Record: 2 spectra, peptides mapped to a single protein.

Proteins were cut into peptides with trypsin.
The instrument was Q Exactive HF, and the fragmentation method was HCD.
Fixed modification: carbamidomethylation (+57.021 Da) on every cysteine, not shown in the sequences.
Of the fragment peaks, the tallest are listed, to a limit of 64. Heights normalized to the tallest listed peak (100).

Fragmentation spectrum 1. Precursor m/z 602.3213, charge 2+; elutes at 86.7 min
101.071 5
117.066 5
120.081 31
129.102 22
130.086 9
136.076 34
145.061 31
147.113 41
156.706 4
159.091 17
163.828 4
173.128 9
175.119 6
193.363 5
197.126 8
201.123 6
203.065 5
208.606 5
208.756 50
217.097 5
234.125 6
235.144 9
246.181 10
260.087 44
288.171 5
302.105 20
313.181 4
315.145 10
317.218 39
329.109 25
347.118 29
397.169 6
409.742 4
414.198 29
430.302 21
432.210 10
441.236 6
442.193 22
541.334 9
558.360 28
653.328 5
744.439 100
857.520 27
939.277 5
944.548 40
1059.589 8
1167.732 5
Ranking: {"SGDSLWQIAVK": "99%"}
Assignments: 101.07 is Imm-Q, 117.07 is a2, 129.10 is y1-H2O, 130.09 is y1-NH3, 145.06 is b2, 147.11 is y1, 159.09 is Imm-W, 173.13 is int(SL-CO), 201.12 is int(SL), 203.07 is int(DS), 246.18 is y2, 260.09 is b3, 315.15 is int(WQ), 317.22 is y3, 329.11 is b4-H2O, 347.12 is b4, 430.30 is y4, 442.19 is b5-H2O, 541.33 is y5-NH3, 558.36 is y5, 744.44 is y6, 857.52 is y7, 944.55 is y8, 1059.59 is y9

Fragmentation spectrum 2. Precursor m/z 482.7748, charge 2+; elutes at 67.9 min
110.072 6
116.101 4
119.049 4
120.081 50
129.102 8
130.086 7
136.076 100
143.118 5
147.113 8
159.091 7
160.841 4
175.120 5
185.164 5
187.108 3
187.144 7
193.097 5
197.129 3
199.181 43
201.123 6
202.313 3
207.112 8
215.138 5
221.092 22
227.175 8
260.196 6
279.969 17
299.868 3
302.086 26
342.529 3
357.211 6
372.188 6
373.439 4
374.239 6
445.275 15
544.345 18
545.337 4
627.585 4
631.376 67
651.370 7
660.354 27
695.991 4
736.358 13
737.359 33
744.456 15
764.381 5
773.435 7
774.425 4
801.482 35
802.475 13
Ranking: {"YGISVANLK": "99%"}
Assignments: 129.10 is y1-H2O, 130.09 is y1-NH3, 136.08 is Imm-Y, 147.11 is y1, 187.11 is int(SV), 193.10 is a2, 201.12 is int(IS), 221.09 is b2, 260.20 is y2, 357.21 is y3-NH3, 372.19 is int(SVAN), 374.24 is y3, 445.28 is y4, 544.35 is y5, 631.38 is y6, 744.46 is y7, 801.48 is y8

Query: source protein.
Peptidoglycan hydrolase (BSQ49_00575, A0A3Q8C8C3, Liquorilactobacillus hordei).

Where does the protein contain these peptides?
YGISVANLK (362-370), SGDSLWQIAVK (726-736).

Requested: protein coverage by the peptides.
3%, that is 20 of 765 residues.